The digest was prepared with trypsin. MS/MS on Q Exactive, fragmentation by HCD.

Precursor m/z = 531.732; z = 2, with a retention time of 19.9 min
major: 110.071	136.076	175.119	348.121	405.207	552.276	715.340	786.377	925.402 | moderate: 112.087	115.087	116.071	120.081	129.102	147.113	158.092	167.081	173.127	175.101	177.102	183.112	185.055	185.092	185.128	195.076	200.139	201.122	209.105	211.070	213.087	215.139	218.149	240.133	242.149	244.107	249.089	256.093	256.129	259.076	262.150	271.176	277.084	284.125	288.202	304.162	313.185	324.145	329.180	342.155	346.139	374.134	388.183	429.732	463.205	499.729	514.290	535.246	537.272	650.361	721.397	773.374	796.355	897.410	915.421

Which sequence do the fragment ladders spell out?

A precursor at m/z 531.732 with charge 2+ means a neutral mass of 1061.449 Da.

y ladder (C-terminus first), start = water + proton (19.018):
y1 175.119: +156.101 = R
y2 304.162: +129.043 = E
y3 405.207: +101.045 = T
y4 552.276: +147.069 = F
y5 715.340: +163.064 = Y
y6 786.377: +71.037 = A
y7 915.421: +129.044 = E
From the last y ion to the whole peptide (MH+): 147.04 = M(+15.99)

b series (read from the N-terminus; start 1.007, a proton):
b2 277.084: +276.077 = a gap that may be E + M(+15.99) (this step gives no order)
b3 348.121: +71.037 = A

Result: M(ox)EAYFTER, 1061.449 Da (calculated).

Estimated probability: 99%
Peak identities: imm R-NH3 = 112.087, imm F = 120.081, imm Y = 136.076, y1-NH3 = 158.092, y1 = 175.119, b2-CH4SO = 213.087, a2 = 249.089, b2-H2O = 259.076, b2 = 277.084, b3-CH4SO = 284.125, y2 = 304.162, b3 = 348.121, y3-NH3 = 388.183, y3 = 405.207, p-CH4SO^2+ = 499.729, y4-NH3 = 535.246, y4 = 552.276, y5 = 715.340, y6 = 786.377, y7-H2O = 897.410, y7 = 915.421